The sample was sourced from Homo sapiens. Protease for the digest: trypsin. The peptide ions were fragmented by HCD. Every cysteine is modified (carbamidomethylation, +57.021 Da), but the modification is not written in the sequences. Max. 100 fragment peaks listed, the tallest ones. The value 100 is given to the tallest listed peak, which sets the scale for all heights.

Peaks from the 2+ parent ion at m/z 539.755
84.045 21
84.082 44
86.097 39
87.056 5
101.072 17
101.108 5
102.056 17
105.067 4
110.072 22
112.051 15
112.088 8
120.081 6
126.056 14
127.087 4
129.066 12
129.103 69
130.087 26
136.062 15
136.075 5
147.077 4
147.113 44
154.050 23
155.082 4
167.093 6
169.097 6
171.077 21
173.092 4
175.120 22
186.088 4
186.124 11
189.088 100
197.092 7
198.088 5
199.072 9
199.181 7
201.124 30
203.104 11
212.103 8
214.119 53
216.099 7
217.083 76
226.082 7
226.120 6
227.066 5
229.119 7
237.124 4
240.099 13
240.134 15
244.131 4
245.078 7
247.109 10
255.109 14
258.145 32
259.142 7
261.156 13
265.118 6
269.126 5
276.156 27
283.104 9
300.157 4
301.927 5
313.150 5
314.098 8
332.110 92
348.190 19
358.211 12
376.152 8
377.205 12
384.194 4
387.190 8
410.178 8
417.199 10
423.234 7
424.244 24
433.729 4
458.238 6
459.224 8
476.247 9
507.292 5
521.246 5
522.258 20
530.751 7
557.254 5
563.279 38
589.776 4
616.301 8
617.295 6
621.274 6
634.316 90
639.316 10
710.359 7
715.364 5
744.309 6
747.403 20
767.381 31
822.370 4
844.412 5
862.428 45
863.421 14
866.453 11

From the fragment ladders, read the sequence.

The neutral mass is 1077.495 Da for the 2+ precursor at m/z 539.755.

y series, C-terminal residue first, counted from water plus a proton (19.018):
y1 147.113: +128.095 = K
y2 261.156: +114.043 = N
y3 348.190: +87.034 = S
y4 476.247: +128.057 = Q
y5 563.279: +87.032 = S
y6 634.316: +71.037 = A
y7 747.403: +113.087 = L/I
y8 862.428: +115.025 = D
The last y ion falls 216.07 short of MH+, which corresponds to a gap that could be D + T, or E + S

Take a proton (1.007) as the start and read the b series from the N-terminus:
b2 217.083: +216.076 = a gap that could be D + T, or E + S
b3 332.110: +115.027 = D

Putting the steps together: <216.076>DLASQSNK. This is not a full sequence. L is written for L/I.

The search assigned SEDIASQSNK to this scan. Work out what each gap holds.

SE accounts for the 216.076 gap (calc. 216.075).
The whole peptide comes to 1077.494 Da, against 1077.495 measured.

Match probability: 99%
Peak annotations:
- 147.113: y1
- 261.156: y2
- 348.190: y3
- 476.247: y4
- 563.279: y5
- 634.316: y6
- 747.403: y7
- 862.428: y8
- 217.083: b2
- 332.110: b3
- 129.103: y1-H2O
- 130.087: y1-NH3
- 244.131: y2-NH3
- 458.238: y4-H2O
- 459.224: y4-NH3
- 616.301: y6-H2O
- 617.295: y6-NH3
- 844.412: y8-H2O
- 199.072: b2-H2O
- 314.098: b3-H2O
- 189.088: a2
- 530.751: precursor-H2O^2
- 198.088: internal SQ-H2O
- 201.124: internal DI-CO
- 216.099: internal SQ
- 227.066: internal ED-H2O
- 229.119: internal DI
- 245.078: internal ED
- 300.157: internal DIA
- 387.190: internal DIAS
- 84.045: imm(E-H2O)
- 84.082: imm(K-NH3)
- 86.097: imm(L/I)
- 87.056: imm(N)
- 101.072: imm(Q)
- 101.108: imm(K)
- 102.056: imm(E)
Likely also present: VNVGAGSHPNK, 2+, precursor 540.28. Ions: b2 214.119, y3 358.211, y7 710.359, y8 767.381, y9 866.453